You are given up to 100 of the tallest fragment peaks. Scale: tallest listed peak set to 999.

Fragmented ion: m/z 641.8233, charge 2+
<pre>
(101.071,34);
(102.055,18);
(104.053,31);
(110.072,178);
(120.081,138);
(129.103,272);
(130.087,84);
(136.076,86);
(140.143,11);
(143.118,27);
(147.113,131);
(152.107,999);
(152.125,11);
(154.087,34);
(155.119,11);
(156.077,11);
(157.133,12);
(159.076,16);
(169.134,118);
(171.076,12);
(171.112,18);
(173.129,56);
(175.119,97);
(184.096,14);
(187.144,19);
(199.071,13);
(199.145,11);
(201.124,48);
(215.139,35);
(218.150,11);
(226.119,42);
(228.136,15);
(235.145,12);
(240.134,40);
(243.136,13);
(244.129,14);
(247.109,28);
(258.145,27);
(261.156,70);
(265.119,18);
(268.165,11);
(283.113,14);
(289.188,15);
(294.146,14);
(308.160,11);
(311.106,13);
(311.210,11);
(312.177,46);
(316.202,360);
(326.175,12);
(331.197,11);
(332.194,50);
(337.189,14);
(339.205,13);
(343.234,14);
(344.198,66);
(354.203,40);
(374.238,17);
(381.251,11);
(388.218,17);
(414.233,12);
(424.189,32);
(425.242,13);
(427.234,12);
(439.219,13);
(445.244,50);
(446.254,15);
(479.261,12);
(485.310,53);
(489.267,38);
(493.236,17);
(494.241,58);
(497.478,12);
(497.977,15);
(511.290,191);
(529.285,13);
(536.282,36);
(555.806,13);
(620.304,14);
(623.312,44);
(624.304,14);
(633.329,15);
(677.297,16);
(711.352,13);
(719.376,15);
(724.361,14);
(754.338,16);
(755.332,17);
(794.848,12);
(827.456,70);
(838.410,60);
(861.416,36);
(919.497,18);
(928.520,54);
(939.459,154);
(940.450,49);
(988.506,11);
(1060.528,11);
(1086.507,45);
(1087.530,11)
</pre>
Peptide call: K(cr)FTNTSGFANK
Confidence: 90%
Modifications: crotonylation on K1; Chemical formula: C58H87N15O18; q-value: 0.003; Protein match: Outer membrane porin F (ompF, P02931); Position in protein: 265-275; Taxon: Escherichia coli; Precursor neutral mass: 1281.632 Da; Termini: one end was not made by the enzyme; Order not fixed by the main ion series: none
Fragment matches: Imm-F at 120.081; y1-H2O at 129.103; y1-NH3 at 130.087; y1 at 147.113; a1 at 169.134; y2-NH3 at 244.129; y2 at 261.156; a2 at 316.202; y3 at 332.194; b2 at 344.198; b3-H2O at 427.234; b3 at 445.244; y4 at 479.261; y5 at 536.282; y6 at 623.312; y7 at 724.361; y8 at 838.410; y9 at 939.459; y10 at 1086.507

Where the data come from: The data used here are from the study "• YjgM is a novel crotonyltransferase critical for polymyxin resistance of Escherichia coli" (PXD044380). Organism of origin: Escherichia coli. Enzyme used for proteolysis: trypsin. The measurements used Q Exactive as the mass spectrometer and HCD for fragmentation.